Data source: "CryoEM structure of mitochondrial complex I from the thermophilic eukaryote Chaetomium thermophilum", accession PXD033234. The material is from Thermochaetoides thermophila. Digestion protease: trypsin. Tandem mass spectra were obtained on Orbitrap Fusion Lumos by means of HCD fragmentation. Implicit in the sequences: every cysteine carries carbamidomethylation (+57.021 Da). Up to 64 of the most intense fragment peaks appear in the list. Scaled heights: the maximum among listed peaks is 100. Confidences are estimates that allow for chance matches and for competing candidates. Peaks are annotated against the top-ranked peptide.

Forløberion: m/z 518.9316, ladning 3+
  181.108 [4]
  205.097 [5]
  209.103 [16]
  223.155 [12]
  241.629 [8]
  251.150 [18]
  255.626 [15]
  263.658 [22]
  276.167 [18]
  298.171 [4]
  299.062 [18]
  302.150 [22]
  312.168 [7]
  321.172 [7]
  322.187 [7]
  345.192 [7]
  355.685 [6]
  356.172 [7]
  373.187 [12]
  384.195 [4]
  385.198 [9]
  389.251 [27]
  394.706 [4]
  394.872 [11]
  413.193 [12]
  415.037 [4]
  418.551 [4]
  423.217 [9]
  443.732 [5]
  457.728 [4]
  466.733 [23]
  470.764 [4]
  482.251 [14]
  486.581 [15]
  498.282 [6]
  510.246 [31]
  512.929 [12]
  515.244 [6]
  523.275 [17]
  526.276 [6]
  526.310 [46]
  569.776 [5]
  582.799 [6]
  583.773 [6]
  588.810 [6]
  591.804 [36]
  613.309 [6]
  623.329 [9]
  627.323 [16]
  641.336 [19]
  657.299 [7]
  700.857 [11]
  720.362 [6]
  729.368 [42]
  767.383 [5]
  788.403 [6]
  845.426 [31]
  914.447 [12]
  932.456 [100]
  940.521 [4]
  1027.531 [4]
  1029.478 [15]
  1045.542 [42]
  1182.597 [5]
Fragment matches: 276.167 [y2], 389.251 [y3], 526.310 [y4], 263.658 [y4^2+], 641.336 [y5], 321.172 [y5^2+], 788.403 [y6], 394.706 [y6^2+], 845.426 [y7], 423.217 [y7^2+], 932.456 [y8], 466.733 [y8^2+], 1045.542 [y9], 523.275 [y9^2+], 1182.597 [y10], 591.804 [y10^2+], 627.323 [y11^2+], 418.551 [y11^3+], 700.857 [y12^2+], 729.368 [y13^2+], 486.581 [y13^3+], 302.150 [b3], 373.187 [b4], 510.246 [b5], 255.626 [b5^2+], 623.329 [b6], 312.168 [b6^2+], 355.685 [b7^2+], 767.383 [b8], 384.195 [b8^2+], 914.447 [b9], 457.728 [b9^2+], 1029.478 [b10], 515.244 [b10^2+], 583.773 [b11^2+], 1027.531 [y9-H2O], 582.799 [y10-H2O^2+], 720.362 [y13-H2O^2+], 345.192 [a4], 482.251 [a5], 512.929 [precursor-H2O^3+], 181.108 [internal AH-CO], 205.097 [internal GF], 209.103 [internal AH], 223.155 [internal HL-CO], 251.150 [internal HL], 322.187 [internal AHL], 356.172 [internal FAH], 413.193 [internal GFAH]
Putative peptide: PGFAHLSGFDHITR (near certain, 99%)
Calculated monoisotopic mass: 1553.7739 Da
Precursor mass error: -0.6 ppm
Matched intensity: 88%
Backbone bonds with an ion: 12 of 13
Species: Chaetomium thermophilum
Peptide ends: one end was not made by the enzyme
Order not shown by the fragments: T13-R14